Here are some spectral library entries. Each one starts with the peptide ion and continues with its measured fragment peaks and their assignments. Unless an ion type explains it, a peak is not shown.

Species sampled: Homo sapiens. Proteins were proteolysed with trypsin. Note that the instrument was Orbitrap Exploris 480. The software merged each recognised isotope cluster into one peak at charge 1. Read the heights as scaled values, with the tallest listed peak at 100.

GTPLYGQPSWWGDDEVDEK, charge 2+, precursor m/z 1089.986
147.113,"4" y1
183.150,"6" internal PL-CO
211.144,"8" internal PL
238.119,"9" b3-H2O
256.129,"3" b3
276.156,"6" y2
341.219,"6" a4
349.148,"3" internal YGQ
369.215,"10" b4
374.208,"5" internal PLY
391.182,"5" y3
431.229,"4" internal PLYG
504.281,"3" a5
514.265,"5" b5-H2O
532.277,"11" b5
559.286,"16" internal PLYGQ
589.300,"3" b6
619.297,"6" y5
699.343,"20" b7-H2O
717.355,"12" b7
731.814,"5" y12^2
734.321,"4" y6
906.367,"24" y8
1080.975,"9" p-H2O^2
1092.448,"18" y9
1278.526,"8" y10
1444.605,"3" y12-H2O
1445.588,"3" y12-NH3
1462.610,"100" y12
1647.683,"26" y14
1810.758,"12" y15
2020.889,"58" y17
Chance of being right: 99%